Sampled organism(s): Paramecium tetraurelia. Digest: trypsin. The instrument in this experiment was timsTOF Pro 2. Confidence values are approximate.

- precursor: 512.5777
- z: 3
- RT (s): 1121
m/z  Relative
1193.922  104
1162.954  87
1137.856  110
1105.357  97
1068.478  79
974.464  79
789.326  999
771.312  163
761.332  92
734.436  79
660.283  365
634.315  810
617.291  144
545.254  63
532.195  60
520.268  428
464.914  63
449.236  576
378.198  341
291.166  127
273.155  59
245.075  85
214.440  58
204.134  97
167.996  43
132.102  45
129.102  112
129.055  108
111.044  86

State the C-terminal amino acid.
That is lysine (K).

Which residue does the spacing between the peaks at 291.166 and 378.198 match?
Difference 87.032, in line with serine (S) (residue mass 87.032).

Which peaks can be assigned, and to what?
[(129.10, "y1-H2O+"), (204.13, "y2+"), (245.08, "int(ED)"), (273.16, "y3-H2O+"), (291.17, "y3+"), (378.20, "y4+"), (449.24, "y5+"), (520.27, "y6+"), (545.25, "b5+"), (617.29, "y7-NH3+"), (634.32, "y7+"), (660.28, "b6+"), (761.33, "a7+"), (771.31, "b7-H2O+"), (789.33, "b7+")]

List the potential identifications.
* KEDATDELNAASSGK, probability 99%

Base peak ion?
m/z 789.326 is due to b7+, that is, the first 7 residues (KEDATDE), charge 1+.

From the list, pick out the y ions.
y2, y3, y4, y5, y6 and y7.

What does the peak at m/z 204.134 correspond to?
The signal at m/z 204.134 corresponds to y2+, namely the last 2 residues (GK), charge 1+.